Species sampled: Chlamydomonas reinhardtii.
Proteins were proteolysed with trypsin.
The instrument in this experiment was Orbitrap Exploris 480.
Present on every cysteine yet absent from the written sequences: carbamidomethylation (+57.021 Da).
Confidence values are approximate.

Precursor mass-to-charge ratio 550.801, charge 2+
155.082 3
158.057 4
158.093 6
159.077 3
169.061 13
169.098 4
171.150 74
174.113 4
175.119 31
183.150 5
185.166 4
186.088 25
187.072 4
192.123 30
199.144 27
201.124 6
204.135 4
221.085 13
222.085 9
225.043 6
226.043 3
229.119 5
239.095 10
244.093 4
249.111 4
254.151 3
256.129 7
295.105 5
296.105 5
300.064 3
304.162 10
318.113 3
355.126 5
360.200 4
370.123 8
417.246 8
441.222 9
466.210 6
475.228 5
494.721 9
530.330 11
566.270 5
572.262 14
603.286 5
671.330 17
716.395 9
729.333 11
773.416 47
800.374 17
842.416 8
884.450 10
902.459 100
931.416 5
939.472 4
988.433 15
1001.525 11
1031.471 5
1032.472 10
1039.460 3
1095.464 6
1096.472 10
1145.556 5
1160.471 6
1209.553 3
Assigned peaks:
* 158.093 = y1-17
* 159.077 = int(EG-28)
* 169.061 = int(EG-18)
* 171.150 = a2
* 175.119 = y1
* 187.072 = int(EG)
* 199.144 = b2
* 201.124 = int(VE-28)
* 229.119 = int(VE)
* 244.093 = int(EGG)
* 304.162 = y2
* 417.246 = y3
* 530.330 = y4
* 716.395 = y6
* 773.416 = y7
* 884.450 = y8-18
* 902.459 = y8
* 1001.525 = y9
Rank 1: VVEGGELLER
Probability correct: 99%
Alternative assignments: none
Modifications: none
Molecular formula: C47H81N13O17
Calculated mass: 1099.5873 Da
Intensity explained: 52%
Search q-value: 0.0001
From protein: Uncharacterized protein (CHLRE_03g174750v5, A8IE53)
Protein positions: 255-264
Taxon: Chlamydomonas reinhardtii
Order not fixed by the main ion series: G5-E6